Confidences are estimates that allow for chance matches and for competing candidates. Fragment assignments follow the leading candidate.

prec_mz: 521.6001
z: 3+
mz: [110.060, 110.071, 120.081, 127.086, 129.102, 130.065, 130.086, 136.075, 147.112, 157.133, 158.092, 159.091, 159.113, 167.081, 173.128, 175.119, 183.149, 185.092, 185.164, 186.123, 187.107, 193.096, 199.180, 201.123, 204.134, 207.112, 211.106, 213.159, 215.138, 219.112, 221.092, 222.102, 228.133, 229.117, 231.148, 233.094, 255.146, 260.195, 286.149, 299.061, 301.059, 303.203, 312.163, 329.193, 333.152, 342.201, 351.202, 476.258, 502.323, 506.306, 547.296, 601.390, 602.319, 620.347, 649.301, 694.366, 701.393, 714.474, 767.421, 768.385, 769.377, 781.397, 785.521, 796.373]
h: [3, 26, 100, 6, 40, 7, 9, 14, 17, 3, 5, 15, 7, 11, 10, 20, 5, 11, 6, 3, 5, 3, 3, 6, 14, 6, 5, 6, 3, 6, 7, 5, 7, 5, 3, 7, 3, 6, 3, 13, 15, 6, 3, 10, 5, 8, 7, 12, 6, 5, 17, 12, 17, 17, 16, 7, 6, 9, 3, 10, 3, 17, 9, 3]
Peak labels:
y1: 175.119
y4: 506.306
y5: 620.347
y6: 767.421
b5: 649.301
b6: 796.373
y1-NH3: 158.092
FNA internal: 333.152
immonium F: 120.081
immonium Y: 136.075
Proposed peptides: {"RNYTNFFNAFLR": "90%"}
Mods: none | Elemental formula: C73H103N21O18 | Theoretical neutral mass: 1561.7790 Da | Precursor mass error: -0.3 ppm | Protein: Mitochondrial 2-oxoglutarate/malate carrier protein (AaeL_AAEL017395, A0A1S4G615) | Position in protein: 146-157 | Taxon: Aedes aegypti | Stretches of unproven order: R1-N5, A9-L11

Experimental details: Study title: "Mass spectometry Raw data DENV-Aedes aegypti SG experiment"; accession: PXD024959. Species listed for the study: Aedes aegypti and Dengue virus. Protease: trypsin.